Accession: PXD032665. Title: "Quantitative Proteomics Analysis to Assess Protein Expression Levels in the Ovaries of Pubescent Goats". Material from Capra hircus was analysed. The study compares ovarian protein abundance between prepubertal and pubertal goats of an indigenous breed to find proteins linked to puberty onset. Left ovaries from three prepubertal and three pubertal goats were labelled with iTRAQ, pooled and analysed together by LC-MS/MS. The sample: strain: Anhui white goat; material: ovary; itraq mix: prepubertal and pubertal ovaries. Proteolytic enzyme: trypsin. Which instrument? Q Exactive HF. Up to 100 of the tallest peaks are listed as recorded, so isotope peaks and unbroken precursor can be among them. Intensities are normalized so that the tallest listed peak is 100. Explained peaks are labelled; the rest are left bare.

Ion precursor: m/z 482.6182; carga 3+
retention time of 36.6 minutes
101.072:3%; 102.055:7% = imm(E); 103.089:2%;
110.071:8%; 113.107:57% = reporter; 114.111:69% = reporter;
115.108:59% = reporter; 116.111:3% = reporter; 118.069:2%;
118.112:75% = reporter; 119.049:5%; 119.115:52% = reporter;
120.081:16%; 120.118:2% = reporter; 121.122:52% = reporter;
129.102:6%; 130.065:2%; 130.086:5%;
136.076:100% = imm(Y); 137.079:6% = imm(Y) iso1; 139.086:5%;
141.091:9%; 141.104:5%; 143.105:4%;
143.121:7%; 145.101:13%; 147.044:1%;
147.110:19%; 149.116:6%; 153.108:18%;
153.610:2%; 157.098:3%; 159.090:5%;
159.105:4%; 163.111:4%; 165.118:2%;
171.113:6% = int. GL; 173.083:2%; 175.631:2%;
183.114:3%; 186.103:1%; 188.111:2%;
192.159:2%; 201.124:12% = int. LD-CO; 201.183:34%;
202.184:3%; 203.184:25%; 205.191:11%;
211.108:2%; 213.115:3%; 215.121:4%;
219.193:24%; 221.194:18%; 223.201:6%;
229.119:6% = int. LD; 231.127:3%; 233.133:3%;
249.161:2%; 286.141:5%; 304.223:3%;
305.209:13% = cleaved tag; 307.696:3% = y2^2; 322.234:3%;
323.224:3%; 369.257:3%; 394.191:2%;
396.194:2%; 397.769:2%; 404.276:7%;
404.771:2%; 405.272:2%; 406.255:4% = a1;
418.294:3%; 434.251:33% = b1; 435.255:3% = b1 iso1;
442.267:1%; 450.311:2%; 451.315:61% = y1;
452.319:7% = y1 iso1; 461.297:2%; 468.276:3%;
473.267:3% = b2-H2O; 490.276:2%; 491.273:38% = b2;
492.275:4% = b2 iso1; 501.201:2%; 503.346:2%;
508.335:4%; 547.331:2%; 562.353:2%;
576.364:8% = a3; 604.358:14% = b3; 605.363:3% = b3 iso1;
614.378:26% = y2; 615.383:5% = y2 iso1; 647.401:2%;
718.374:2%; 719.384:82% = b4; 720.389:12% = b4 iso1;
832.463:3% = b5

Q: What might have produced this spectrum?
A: (+304.21)-EGLDIYK(+304.21) - good, 95%